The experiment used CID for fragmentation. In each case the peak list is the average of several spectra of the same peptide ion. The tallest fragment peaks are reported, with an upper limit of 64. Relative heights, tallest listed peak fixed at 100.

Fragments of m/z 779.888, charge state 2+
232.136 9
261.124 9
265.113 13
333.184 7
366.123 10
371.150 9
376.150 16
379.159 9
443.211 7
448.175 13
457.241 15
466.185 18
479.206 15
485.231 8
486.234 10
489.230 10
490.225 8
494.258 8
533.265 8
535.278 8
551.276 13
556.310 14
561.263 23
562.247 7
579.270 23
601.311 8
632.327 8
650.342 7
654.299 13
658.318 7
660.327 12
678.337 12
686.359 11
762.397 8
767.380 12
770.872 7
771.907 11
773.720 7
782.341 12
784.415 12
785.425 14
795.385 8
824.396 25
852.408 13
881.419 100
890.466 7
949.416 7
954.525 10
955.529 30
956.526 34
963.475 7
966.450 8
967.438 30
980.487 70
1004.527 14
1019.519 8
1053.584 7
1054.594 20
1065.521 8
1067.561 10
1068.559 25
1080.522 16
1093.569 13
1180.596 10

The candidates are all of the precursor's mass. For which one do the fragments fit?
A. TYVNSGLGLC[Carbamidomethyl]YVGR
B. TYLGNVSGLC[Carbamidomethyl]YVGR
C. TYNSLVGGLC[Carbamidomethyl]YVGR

It is C, TYNSLVGGLC[Carbamidomethyl]YVGR. Matches among the b and y ions: 7 for A, 7 for B and 14 for C.

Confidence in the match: firm
Ions assigned: 232.136 y2+, 265.113 b2+, 379.159 b3+, 448.175 b4-H2O+, 466.185 b4+, 494.258 y4+, 551.276 a5+, 561.263 b5-H2O+, 562.247 b5-NH3+, 579.270 b5+, 650.342 a6+, 654.299 y5+, 660.327 b6-H2O+, 678.337 b6+, 767.380 y6+, 770.872 precursor-H2O++, 824.396 y7+, 881.419 y8+, 963.475 y9-NH3+, 980.487 y9+, 1093.569 y10+, 1180.596 y11+